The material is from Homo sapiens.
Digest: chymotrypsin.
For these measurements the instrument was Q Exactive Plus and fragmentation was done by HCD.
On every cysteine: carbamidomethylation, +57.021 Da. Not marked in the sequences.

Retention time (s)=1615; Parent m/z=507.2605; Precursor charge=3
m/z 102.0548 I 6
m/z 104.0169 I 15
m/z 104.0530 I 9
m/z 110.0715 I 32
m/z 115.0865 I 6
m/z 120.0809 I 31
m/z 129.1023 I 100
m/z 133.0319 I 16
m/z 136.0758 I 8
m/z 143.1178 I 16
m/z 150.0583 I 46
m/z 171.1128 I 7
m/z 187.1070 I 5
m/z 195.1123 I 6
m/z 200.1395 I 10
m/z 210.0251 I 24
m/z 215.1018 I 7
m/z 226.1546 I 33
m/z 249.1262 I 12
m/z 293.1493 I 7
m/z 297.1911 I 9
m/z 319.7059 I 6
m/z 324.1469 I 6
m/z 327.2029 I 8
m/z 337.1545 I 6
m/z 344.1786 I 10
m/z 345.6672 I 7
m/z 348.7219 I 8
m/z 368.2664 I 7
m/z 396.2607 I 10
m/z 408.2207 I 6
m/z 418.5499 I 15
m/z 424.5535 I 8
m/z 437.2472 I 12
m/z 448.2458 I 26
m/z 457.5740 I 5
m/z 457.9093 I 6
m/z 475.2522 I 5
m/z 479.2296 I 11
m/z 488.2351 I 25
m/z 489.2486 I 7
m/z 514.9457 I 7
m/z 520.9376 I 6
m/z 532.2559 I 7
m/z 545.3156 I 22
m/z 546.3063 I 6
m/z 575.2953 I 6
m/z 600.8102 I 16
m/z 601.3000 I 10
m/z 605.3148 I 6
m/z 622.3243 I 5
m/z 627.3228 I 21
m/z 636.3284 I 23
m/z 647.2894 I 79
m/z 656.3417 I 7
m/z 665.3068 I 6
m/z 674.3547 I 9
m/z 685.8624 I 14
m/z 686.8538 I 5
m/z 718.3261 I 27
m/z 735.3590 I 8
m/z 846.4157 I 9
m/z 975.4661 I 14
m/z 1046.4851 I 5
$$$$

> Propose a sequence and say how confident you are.
FNRNDAKEPKAVM
Match probability: 0.99

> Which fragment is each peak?
imm(E) = 102.0548 | imm(M) = 104.0530 | imm(F) = 120.0809 | int AV-28 = 143.1178 | y1 = 150.0583 | int AV = 171.1128 | int AK = 200.1395 | int PK = 226.1546 | y2 = 249.1262 | int PKA = 297.1911 | b5^2+ = 324.1469 | int PKAV = 396.2607 | y8^2+ = 437.2472 | b8-18^2+ = 479.2296 | b8^2+ = 488.2351 | y5 = 545.3156 | b10^2+ = 600.8102 | b11-18^2+ = 627.3228 | b11^2+ = 636.3284 | b5 = 647.2894 | y6-18 = 656.3417 | y6 = 674.3547 | b12^2+ = 685.8624 | y12^2+ = 686.8538 | b6 = 718.3261 | b7 = 846.4157 | b8 = 975.4661